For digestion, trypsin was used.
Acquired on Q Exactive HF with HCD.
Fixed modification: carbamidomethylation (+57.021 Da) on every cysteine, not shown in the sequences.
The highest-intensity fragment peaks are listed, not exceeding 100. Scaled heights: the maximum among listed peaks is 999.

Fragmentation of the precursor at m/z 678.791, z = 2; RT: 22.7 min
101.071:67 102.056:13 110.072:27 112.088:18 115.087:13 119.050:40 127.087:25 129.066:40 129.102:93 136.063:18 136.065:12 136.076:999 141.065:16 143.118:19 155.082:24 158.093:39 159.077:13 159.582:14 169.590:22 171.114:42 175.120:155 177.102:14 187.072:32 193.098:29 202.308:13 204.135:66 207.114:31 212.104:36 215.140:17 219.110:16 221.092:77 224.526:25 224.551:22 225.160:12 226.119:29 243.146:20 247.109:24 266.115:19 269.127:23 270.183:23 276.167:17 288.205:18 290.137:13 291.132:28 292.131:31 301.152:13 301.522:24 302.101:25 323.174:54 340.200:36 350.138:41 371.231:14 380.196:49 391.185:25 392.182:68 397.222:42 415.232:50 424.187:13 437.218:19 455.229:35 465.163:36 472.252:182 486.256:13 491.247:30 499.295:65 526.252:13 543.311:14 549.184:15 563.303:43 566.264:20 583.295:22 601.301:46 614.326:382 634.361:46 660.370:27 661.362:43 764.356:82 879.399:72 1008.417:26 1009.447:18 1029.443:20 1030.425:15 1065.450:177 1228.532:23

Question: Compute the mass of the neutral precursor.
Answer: Taking the proton mass 1.00728 off the m/z and then multiplying by 2 gives 1355.567 Da.

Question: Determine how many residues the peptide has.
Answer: 13 residues long.

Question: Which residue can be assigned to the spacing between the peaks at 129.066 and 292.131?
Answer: A difference of 163.065 is observed; it matches tyrosine (Y), residue mass 163.063.

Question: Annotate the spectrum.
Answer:
- a(2), 101.07
- imm(E), 102.06
- internal GP-28, 127.09
- b(2), 129.07
- imm(Y), 136.08
- internal GP, 155.08
- internal GE-28, 159.08
- internal GE, 187.07
- internal YG-28, 193.10
- y(2), 204.14
- internal PN, 212.10
- internal YG, 221.09
- internal NK, 243.15
- internal GPN, 269.13
- b(3), 292.13
- y(6)^2+, 301.15
- internal GED, 302.10
- internal PNK, 340.20
- internal YGE, 350.14
- y(4)-18, 397.22
- y(4), 415.23
- y(5)-17, 455.23
- internal YGED, 465.16
- y(5), 472.25
- y(6)-18, 583.30
- y(6), 601.30
- y(7), 764.36
- y(8), 879.40
- y(9), 1008.42
- y(10), 1065.45
- y(11), 1228.53

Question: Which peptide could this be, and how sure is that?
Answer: GAYGEDYEGPNKG
P(correct): 99%

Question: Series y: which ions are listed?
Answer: y2, y4, y5, y6, y7, y8, y9, y10 and y11.

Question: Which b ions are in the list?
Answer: b2 and b3.

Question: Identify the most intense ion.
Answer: m/z 136.076 is assigned as imm(Y), that is, the immonium ion of tyrosine.

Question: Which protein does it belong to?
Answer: tRNA (adenine(58)-N(1))-methyltransferase TrmI (OGH68_06905, A0ABY6I380), residues 283 to 295.